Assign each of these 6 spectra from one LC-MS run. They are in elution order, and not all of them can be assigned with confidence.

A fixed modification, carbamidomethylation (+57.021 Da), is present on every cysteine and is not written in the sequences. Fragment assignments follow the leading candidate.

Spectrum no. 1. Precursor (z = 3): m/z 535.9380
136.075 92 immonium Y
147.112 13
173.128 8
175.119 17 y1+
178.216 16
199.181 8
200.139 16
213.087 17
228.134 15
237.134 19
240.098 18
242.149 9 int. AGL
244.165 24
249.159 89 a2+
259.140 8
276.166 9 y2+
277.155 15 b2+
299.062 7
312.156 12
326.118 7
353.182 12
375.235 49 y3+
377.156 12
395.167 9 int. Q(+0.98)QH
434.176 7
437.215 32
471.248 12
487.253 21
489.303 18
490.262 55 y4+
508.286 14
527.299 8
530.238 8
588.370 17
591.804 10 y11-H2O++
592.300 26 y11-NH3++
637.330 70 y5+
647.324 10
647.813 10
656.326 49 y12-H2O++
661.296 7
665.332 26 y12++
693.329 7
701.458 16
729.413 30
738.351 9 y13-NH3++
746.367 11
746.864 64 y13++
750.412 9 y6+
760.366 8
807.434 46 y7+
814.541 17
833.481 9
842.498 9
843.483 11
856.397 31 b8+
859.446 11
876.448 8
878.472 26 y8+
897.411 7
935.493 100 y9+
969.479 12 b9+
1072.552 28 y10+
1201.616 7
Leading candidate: LYQ(+0.98)QHGAGLFDVTR, probability 0.50; LYQQ(+0.98)HGAGLFDVTR, probability 0.50
The peaks do not settle the modification site.

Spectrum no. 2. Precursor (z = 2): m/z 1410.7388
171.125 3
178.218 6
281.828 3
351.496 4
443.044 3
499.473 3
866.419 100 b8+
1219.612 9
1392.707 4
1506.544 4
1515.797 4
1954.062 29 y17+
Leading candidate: FGNPAELHGTKVQIPYLTTEKNSFK via the M+1 peak, probability 0.55; another sequence or form, probability 0.45

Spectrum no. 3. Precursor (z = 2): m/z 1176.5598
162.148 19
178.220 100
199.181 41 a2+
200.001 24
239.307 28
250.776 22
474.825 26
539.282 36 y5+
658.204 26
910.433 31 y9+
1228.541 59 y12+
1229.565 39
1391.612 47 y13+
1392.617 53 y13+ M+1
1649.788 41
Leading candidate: IIMTSSASGIYGNFGQAN(+0.98)YSAAK, probability 0.55; another sequence or form, probability 0.45

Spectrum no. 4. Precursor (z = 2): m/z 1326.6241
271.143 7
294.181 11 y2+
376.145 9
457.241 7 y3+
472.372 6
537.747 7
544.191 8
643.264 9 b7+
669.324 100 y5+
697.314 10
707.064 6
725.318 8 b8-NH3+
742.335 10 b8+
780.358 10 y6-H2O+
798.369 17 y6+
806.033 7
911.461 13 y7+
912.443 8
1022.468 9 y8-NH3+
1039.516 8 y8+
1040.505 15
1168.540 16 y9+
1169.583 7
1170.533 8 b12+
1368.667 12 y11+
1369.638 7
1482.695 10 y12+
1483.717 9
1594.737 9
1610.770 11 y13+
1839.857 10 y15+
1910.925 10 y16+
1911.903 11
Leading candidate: IEGGN(+0.98)GNVATQQNSLEQLEPDYFK, probability 0.80; IEGGNGN(+0.98)VATQQNSLEQLEPDYFK, probability 0.10
The peaks do not settle the modification site.

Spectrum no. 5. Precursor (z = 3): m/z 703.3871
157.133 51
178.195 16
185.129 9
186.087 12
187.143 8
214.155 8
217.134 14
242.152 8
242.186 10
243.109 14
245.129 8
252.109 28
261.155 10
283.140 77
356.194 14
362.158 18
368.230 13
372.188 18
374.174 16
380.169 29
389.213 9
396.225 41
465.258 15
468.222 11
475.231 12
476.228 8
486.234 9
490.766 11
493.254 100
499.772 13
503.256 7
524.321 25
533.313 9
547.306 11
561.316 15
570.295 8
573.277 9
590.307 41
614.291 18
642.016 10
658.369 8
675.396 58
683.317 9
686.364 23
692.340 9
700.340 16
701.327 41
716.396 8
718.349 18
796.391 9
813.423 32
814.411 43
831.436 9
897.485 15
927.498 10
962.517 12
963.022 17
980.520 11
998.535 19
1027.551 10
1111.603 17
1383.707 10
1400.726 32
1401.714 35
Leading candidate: no reliable match

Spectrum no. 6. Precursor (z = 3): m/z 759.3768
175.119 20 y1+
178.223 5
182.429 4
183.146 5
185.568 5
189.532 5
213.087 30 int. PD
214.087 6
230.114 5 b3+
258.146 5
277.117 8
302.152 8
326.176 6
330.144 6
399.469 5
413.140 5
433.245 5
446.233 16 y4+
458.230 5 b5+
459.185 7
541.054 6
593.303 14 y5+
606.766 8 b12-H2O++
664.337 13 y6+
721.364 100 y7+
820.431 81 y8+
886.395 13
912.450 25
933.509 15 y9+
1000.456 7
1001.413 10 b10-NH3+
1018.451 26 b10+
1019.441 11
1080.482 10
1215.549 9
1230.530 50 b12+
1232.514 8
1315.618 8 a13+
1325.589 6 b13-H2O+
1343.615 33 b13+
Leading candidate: GATDIDKN(-17.03)GYPDLIVGAFGVDR, probability 0.70; another sequence or form, probability 0.30

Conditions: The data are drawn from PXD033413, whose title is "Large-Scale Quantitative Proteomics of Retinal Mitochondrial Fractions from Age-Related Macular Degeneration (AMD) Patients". The sample derives from Homo sapiens. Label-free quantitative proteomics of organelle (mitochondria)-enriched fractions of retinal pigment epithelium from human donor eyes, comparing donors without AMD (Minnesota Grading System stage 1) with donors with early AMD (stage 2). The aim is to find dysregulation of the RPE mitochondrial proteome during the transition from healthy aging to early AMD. Sample details: material: retinal pigment epithelium, organelle-enriched fraction; clinical group: early AMD (Minnesota Grading System stage 2). Proteins were subjected to digestion with trypsin. The data come from Orbitrap Fusion Lumos.